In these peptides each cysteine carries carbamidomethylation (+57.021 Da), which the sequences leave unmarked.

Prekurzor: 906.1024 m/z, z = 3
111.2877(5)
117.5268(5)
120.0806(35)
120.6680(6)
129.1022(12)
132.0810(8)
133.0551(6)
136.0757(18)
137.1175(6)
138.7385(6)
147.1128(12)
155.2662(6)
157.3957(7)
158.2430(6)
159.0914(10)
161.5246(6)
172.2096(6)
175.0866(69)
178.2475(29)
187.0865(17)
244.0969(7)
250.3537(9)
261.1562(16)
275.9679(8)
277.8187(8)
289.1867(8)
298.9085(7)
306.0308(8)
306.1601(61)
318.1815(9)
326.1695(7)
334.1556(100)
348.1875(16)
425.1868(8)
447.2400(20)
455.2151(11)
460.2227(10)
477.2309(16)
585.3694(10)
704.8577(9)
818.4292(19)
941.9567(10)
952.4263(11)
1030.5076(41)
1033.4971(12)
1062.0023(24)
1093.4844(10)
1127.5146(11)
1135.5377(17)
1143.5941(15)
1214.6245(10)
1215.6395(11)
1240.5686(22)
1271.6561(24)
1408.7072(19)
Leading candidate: FWLFGADEN[Deamidated]NIHGALPDIEVESNK, 50%; FWLFGADENN[Deamidated]IHGALPDIEVESNK, 45%
Identified fragments (best match):
ion	m/z
immonium F	120.08
y1-H2O	129.10
y1	147.11
immonium W	159.09
y2	261.16
a2	306.16
int. LFG	318.18
int. LPD	326.17
b2	334.16
y3	348.19
b3	447.24
int. PDIE	455.22
y4	477.23
y13++	704.86
y7	818.43
y9	1030.51
y19++	1033.50
y20++	1062.00
y21++	1135.54
y10	1143.59
y11	1214.62
y12	1271.66
y13	1408.71

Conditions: The sample derives from Prevotella intermedia ATCC 25611 = DSM 20706. Sample conditions: strain: ATCC 25611. Protease used: trypsin. The instrument used was Orbitrap Fusion Lumos.